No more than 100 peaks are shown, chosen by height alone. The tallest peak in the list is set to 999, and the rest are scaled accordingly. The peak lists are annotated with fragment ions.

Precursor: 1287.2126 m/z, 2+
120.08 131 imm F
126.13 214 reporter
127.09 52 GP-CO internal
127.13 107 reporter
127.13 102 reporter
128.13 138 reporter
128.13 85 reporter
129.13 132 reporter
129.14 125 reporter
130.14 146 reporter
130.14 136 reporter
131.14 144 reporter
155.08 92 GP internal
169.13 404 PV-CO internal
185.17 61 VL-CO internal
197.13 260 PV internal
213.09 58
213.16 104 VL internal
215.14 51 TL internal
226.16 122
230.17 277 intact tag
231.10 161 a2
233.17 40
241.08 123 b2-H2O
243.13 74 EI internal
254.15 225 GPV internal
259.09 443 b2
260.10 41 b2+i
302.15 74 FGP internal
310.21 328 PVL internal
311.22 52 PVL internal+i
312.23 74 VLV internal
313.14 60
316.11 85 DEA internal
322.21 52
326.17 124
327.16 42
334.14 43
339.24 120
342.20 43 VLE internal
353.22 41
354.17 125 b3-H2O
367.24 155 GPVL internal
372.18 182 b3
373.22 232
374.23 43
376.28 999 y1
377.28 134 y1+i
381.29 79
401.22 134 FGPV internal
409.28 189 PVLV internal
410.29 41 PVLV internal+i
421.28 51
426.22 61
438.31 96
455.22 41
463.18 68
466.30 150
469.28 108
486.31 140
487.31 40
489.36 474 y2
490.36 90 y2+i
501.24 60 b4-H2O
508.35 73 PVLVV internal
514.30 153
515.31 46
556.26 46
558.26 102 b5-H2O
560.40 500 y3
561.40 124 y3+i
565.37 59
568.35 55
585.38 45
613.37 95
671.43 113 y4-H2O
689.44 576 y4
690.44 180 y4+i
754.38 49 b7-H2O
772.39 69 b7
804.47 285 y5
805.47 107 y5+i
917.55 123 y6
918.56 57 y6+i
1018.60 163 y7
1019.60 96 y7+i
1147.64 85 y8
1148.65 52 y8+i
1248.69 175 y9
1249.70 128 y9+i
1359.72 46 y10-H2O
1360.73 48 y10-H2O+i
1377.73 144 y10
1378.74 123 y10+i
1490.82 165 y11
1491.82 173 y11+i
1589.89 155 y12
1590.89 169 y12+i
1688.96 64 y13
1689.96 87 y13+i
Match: EEIFGPVLVVLETETLDEAIK(+229.16)
Confidence: 99%
Modified residues: a TMT 6/10/11-plex tag on K21
Chemical formula: C115[13C]4H194N23[15N]O38
Share of listed intensity explained: 83%
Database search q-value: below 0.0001
Species: Mus musculus

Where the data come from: Material from Mus musculus was analysed. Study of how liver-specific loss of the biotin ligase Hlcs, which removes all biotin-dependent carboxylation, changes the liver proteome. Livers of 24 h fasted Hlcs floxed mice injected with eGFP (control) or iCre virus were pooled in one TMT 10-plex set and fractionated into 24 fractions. Sample details: run type: fraction series; material: liver; genotype: Hlcs floxed; time: 24 h fasted; tmt mix: eGFP-injected control and iCre-injected Hlcs liver knockout; fraction: 16. Digestion of the proteins employed trypsin. The measurements used Orbitrap Fusion Lumos as the mass spectrometer and HCD for fragmentation.